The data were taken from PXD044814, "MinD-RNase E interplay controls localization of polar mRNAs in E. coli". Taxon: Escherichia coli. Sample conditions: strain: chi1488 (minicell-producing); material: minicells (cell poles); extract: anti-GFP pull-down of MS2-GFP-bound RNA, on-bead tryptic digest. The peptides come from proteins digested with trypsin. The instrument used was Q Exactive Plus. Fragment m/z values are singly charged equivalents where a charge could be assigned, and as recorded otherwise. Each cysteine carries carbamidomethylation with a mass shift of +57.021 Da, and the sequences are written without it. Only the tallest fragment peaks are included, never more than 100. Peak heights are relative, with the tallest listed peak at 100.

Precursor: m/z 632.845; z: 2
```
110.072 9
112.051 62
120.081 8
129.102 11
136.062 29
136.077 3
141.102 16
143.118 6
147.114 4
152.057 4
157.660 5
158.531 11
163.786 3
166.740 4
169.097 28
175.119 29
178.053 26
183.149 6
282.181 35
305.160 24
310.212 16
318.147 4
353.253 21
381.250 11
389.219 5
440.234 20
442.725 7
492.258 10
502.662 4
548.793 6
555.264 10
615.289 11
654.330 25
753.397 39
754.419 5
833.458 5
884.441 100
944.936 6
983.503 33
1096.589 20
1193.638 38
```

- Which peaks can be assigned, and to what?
  110.072 (immonium H); 141.102 (a2); 169.097 (b2); 175.119 (y1); 282.181 (b3); 310.212 (int. PLV); 353.253 (a4); 381.250 (b4); 440.234 (y3); 442.725 (y7++); 492.258 (y8++); 548.793 (y9++); 555.264 (y4); 654.330 (y5); 753.397 (y6); 884.441 (y7); 983.503 (y8); 1096.589 (y9); 1193.638 (y10)

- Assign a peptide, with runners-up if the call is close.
  APLVMVVDHQR
Match confidence: confident

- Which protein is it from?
  NADH-quinone oxidoreductase subunit G (nuoG, Q8XCX2), residues 587 to 597.

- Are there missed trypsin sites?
  Zero.

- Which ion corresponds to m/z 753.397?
  m/z 753.397 is labelled y6, which refers to the last 6 residues (VVDHQR), charge 1+.

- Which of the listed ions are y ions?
  y1, y3, y4, y5, y6, y7, y8, y9 and y10.